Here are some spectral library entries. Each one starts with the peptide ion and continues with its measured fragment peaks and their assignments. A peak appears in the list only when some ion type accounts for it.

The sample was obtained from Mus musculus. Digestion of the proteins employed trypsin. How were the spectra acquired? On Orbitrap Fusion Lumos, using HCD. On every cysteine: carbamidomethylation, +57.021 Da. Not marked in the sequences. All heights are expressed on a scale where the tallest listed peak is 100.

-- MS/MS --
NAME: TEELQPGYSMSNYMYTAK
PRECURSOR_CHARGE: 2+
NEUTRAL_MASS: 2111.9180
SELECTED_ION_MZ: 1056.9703
       m/z  Abundance assignment
--------------------------------
   129.103          4   y(1)-H2O
   136.075          9 immonium Y
   147.112          5       y(1)
   155.082          6 internal-PG
   203.102         37       a(2)
   213.087          8   b(2)-H2O
   218.150          6       y(2)
   231.097         81       b(2)
   242.150         10 internal-LQ
   259.092          8 internal-EE
   318.143          5 internal-PGY
   319.197         12       y(3)
   342.129         12   b(3)-H2O
   360.139        100       b(3)
   365.145          7 internal-SNY
   372.174          5 internal-EEL
   405.176          7 internal-PGYS
   455.214          6   b(4)-H2O
   473.224         19       b(4)
   482.258         11       y(4)
   613.297         10       y(5)
   623.242          4 internal-PGYSMS
   776.356          9       y(6)
   812.337          5 y(14)-NH3 2+
   890.404          6       y(7)
   977.428         10       y(8)
  1108.464          6       y(9)
  1495.596          8  y(13)-NH3
Assignment confidence: 99%

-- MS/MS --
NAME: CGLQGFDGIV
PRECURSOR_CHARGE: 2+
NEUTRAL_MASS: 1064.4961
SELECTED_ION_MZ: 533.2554
       m/z  Abundance assignment
--------------------------------
   120.080         76 immonium F
   133.042         14       a(1)
   218.059         44       b(2)
   231.170         16       y(2)
   299.171         11 internal-GLQ
   303.149         21       a(3)
   320.125         32 internal-GFD
   331.144         91       b(3)
   377.146         18 internal-GFDG
   448.184         21 internal-QGFD
   459.202         67       b(4)
   499.198         24   b(5)-NH3
   516.225         73       b(5)
   635.297         19       a(6)
   663.292         41       b(6)
   760.311         27   b(7)-H2O
   778.320         18       b(7)
   807.346         32       a(8)
   818.319         15   b(8)-NH3
   835.340        100       b(8)
Assignment confidence: 99%

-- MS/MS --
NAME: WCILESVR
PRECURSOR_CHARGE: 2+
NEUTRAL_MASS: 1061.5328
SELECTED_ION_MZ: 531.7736
       m/z  Abundance assignment
--------------------------------
   159.092         69 immonium W
   175.120         23       y(1)
   257.162         17   y(2)-NH3
   347.122         19       b(2)
   350.203         26 y(6)-NH3 2+
   361.220         17       y(3)
   490.264         32       y(4)
   603.349         73       y(5)
   716.434        100       y(6)
   876.464         97       y(7)
Assignment confidence: 99%

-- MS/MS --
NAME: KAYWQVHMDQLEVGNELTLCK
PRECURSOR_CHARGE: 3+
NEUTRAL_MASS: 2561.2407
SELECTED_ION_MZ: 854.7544
       m/z  Abundance assignment
--------------------------------
   129.102        100   y(1)-H2O
   136.076         17 immonium Y
   147.113         17       y(1)
   159.092         19 immonium W
   183.113         17   b(2)-NH3
   200.140         18       b(2)
   244.094         17 internal-DQ
   269.109         12 internal-HM
   289.135         13   y(2)-H2O
   301.117         13 internal-GNE
   307.145         91       y(2)
   315.147         18 internal-WQ
   345.192         16   b(3)-H2O
   363.206         15       b(3)
   420.228         40       y(3)
   457.241         28    b(7) 2+
   521.279         59       y(4)
   580.274         50    b(9) 2+
   634.359         28       y(5)
   635.795         13 b(10)-NH3 2+
   644.306         67   b(10) 2+
   700.846         14   b(11) 2+
   701.345         17 b(11) 2+ isotope
   759.387         12   b(6)-NH3
   763.405         18       y(6)
   765.372         29   b(12) 2+
   776.409         39       b(6)
   877.442         19       y(7)
   913.463         22       b(7)
   934.468         82       y(8)
  1033.535         47       y(9)
  1044.517         15       b(8)
  1144.572         12  y(10)-H2O
  1159.527         29       b(9)
  1162.577         39      y(10)
  1275.666         17      y(11)
  1287.575         13      b(10)
  1518.719         12      y(13)
Assignment confidence: 99%

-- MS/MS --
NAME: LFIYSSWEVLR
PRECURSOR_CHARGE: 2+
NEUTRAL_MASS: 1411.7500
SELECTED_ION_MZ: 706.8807
       m/z  Abundance assignment
--------------------------------
   120.080         36 immonium F
   136.075         24 immonium Y
   159.090         11 immonium W
   175.118         15       y(1)
   233.164         56       a(2)
   261.159         54       b(2)
   374.239          8       b(3)
   387.274          6       y(3)
   502.232          6 internal-SWEV
   516.305          7       y(4)
   702.386         11       y(5)
   789.427         17       y(6)
   876.459         60       y(7)
  1021.513         11   y(8)-H2O
  1039.520        100       y(8)
  1152.604         65       y(9)
  1299.677          7      y(10)
Assignment confidence: 99%

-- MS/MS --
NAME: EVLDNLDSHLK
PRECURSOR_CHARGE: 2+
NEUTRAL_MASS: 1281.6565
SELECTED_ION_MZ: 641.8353
       m/z  Abundance assignment
--------------------------------
   129.102          4   y(1)-H2O
   130.086          4   y(1)-NH3
   147.113          8       y(1)
   201.123        100       a(2)
   211.108         12   b(2)-H2O
   225.099          6 internal-SH
   229.119         46       b(2)
   230.077          4 internal-DN
   251.151          6 internal-HL
   260.197          8       y(2)
   322.116          3 internal-DSH-H2O
   324.193          6   b(3)-H2O
   338.183          6 internal-SHL
   340.127          8 internal-DSH
   343.163          9 internal-LDN
   397.257         13       y(3)
   413.727          2    y(7) 2+
   439.222          4   b(4)-H2O
   453.211          9 internal-LDSH
   471.237          4    y(8) 2+
   484.289         26       y(4)
   519.269          3 y(9)-NH3 2+
   527.782          7    y(9) 2+
   581.307          3   y(5)-H2O
   599.317         30       y(5)
   632.830          2   p-H2O 2+
   666.342          2   b(6)-H2O
   712.400         19       y(6)
   809.415          6   y(7)-NH3
   826.443         37       y(7)
   923.456          6   y(8)-H2O
   924.441         12   y(8)-NH3
   941.468         71       y(8)
  1054.549         61       y(9)
Assignment confidence: 99%